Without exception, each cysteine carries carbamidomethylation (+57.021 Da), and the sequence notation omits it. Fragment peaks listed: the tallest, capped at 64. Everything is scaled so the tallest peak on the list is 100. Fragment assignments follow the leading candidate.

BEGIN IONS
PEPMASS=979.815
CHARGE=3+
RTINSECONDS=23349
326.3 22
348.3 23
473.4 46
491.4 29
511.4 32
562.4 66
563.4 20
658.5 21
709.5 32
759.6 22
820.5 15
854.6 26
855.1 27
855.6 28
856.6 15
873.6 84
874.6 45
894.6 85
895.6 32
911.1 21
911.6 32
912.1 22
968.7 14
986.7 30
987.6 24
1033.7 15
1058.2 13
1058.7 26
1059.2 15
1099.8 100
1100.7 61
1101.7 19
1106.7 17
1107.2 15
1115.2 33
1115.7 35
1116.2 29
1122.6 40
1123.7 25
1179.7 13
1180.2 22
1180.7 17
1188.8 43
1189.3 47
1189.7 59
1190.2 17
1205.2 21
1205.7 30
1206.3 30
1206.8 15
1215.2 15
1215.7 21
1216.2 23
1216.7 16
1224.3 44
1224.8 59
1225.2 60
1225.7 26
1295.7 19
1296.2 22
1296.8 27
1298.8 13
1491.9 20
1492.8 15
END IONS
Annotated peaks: y3 +SNK = 348.3, y4 +Y = 511.4, y5 +F = 658.5, y6 +T = 759.6, y7 +N = 873.6, y8 +I = 986.7, y9 +I = 1099.8, y18^2 = 1058.2, y19^2 +N = 1115.2, y20^2 +F = 1188.8, y21^2 +A = 1224.3, b4 = 491.4, b5 +A = 562.4, b6 +F = 709.5, b8 +NA = 894.6, b10 +DI = 1122.6, b13 +QQL = 1491.9, b22^2 = 1295.7, y7-H2O = 855.6, y20-H2O^2 = 1179.7, y21-H2O^2 = 1215.2, b3-H2O = 326.3, b4-H2O = 473.4, b15-H2O^2 = 854.6, b16-H2O^2 = 911.1, b5 13C = 563.4, y7-H2O 13C = 856.6, y7 13C = 874.6, b8 13C = 895.6, y8 13C = 987.6, y9 13C = 1100.7, b10 13C = 1123.7, b13 13C = 1492.8
Top hit: [Acetyl]-AETFAFNADIQQLM[Oxidation]SLIINTFYSNK (99%)
Modified residues: acetylation on the N-terminus and oxidation on M14
Observed mass: 2936.423 Da

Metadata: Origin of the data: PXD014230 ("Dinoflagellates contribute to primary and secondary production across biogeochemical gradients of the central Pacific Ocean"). Filters extracted with SDS detergent method; 2 µg peptides injected on Dionex RSLCnano with online 2D active modulation, Orbitrap Fusion, MS1 380-1580 m/z at 240K resolution, data-dependent MS2. Experimental condition: organism: marine plankton community; material: particulate biomass on filter; setting: 300 m depth; station: 5. The proteins had been digested by trypsin. Instrument of acquisition: Orbitrap Fusion. Fragment tolerance: 0.5 m/z.